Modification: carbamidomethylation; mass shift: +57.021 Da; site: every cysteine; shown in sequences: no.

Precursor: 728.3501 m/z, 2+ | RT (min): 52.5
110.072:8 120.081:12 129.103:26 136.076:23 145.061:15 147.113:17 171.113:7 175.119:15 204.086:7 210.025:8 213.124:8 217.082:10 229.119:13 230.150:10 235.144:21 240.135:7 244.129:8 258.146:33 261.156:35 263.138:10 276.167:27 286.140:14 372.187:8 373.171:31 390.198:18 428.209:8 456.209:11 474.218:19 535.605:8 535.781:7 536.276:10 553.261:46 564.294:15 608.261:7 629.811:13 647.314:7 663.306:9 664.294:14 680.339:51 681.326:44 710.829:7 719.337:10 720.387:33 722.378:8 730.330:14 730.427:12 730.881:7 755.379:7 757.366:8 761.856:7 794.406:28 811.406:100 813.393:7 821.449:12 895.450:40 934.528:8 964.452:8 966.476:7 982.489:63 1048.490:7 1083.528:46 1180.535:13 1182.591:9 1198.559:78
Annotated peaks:
y1 147.113
y2 261.156
y3 390.198
y4 553.261
y5 681.326
y6 794.406
y7 895.450
y8 982.489
y9 1083.528
y10 1198.559
b2 145.061
b3 258.146
b4 373.171
b5 474.218
y1-H2O 129.103
y2-NH3 244.129
y3-H2O 372.187
y5-H2O 663.306
y5-NH3 664.294
y10-H2O 1180.535
y11-H2O++ 647.314
b3-H2O 240.135
b5-H2O 456.209
b8-H2O 757.366
b10-H2O 1048.490
a3 230.150
prec-H2O++ 719.337
int. GI 171.113
int. DT 217.082
int. ID 229.119
int. GID 286.140
Y immonium 136.076
Putative IDs: {"SGIDTSTIQYENK": 0.99}
Theoretical neutral mass: 1454.6889 Da | Matched intensity: 60% | Cleavages seen: 11 of 12 | Protein: ATP-dependent RNA helicase (WBGene00283835, A0A2A6CCV7) | Precursor neutral mass: 1454.686 Da | Residues the ladder does not order: S1-G2

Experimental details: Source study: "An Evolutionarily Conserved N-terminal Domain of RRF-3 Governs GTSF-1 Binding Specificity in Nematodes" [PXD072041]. Species listed for the study: Caenorhabditis briggsae and Pristionchus pacificus. Proteolytic enzyme: trypsin. Instrument: Q Exactive Plus; fragmentation: HCD.